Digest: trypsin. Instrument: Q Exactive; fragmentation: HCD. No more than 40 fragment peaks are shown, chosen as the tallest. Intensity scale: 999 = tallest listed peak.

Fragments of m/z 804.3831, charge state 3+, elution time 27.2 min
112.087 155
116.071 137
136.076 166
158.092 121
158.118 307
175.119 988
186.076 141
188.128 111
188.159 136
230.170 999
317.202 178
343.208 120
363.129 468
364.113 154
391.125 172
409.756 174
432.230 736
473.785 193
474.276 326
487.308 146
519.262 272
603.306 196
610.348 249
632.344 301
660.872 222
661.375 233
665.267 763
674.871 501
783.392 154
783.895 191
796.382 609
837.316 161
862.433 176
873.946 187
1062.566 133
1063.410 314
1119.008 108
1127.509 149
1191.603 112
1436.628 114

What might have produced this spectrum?
[+229.1629]-SDSITEK[+229.1629]EPEGDC[+57.0215]SQDR (high)

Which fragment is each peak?
- 112.09: R-NH3 immonium
- 158.09: y1-NH3
- 175.12: y1
- 230.17: tag ion
- 317.20: b1
- 432.23: b2
- 487.31: int(EK[+229.1629])
- 519.26: b3
- 610.35: b7(2+)
- 632.34: b4
- 665.27: y5
- 674.87: b8(2+)
- 837.32: y7
- 862.43: b6
- 873.95: b12(2+)
- 1063.41: y9
- 1119.01: b16(2+)

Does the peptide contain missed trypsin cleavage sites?
Missed sites: 1, after K7.